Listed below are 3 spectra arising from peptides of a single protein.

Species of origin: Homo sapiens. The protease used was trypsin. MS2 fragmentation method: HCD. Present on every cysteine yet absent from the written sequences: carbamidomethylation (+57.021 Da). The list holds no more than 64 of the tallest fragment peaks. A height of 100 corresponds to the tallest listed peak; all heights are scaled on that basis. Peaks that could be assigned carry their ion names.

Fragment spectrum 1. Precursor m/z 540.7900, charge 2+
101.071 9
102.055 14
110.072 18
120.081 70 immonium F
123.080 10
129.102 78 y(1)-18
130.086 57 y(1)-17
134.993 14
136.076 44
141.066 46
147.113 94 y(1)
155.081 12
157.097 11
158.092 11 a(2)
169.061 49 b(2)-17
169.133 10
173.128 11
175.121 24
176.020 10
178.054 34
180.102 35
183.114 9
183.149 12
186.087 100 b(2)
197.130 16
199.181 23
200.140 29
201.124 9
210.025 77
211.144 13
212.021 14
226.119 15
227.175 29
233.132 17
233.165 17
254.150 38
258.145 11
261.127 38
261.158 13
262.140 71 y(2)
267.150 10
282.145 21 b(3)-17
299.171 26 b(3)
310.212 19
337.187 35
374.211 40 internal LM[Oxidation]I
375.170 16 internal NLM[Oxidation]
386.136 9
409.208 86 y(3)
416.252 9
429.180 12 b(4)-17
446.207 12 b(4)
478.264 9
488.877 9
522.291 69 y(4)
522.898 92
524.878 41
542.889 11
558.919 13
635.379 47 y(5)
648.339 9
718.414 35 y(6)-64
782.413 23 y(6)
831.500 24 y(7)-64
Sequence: ANLM[Oxidation]ILFDK
Assignment confidence: 0.99

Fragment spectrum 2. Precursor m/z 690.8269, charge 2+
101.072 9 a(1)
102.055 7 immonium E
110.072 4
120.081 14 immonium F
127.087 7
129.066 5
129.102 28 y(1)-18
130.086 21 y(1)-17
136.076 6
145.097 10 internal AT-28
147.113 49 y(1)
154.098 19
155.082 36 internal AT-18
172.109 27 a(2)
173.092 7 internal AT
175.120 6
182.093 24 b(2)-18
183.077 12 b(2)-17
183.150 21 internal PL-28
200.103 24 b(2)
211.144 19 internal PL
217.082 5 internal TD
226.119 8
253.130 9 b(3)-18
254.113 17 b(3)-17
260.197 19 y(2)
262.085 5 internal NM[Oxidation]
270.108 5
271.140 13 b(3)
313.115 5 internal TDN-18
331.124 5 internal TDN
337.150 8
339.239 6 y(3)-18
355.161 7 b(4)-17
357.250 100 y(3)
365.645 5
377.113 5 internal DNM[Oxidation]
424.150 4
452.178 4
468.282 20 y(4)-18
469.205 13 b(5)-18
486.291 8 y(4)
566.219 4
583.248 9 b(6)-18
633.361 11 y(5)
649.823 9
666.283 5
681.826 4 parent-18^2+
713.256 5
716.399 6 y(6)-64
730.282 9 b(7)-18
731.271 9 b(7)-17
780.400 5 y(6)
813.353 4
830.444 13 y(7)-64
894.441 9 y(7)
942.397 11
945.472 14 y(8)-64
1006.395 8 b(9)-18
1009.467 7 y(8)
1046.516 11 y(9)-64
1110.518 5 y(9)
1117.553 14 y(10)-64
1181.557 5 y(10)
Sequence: QAATDNM[Oxidation]FEPLK
Assignment confidence: 0.99

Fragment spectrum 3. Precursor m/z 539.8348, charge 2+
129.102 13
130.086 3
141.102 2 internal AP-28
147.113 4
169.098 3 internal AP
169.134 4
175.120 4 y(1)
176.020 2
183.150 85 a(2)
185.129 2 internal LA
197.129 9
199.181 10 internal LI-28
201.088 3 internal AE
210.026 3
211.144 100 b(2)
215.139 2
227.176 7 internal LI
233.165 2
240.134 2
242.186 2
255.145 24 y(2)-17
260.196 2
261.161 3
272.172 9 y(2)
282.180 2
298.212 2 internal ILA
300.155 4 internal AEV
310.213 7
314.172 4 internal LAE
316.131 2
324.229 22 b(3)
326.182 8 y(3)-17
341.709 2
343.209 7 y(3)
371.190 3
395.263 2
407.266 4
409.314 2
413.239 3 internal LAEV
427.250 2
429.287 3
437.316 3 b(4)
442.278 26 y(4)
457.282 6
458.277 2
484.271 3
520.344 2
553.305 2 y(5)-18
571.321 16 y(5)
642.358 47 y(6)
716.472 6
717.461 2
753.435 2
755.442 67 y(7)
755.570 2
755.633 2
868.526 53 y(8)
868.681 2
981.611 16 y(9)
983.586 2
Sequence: PLILAEVAPR
Assignment confidence: 0.99

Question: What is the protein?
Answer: Dynein axonemal heavy chain 17 (DNAH17, Q9UFH2).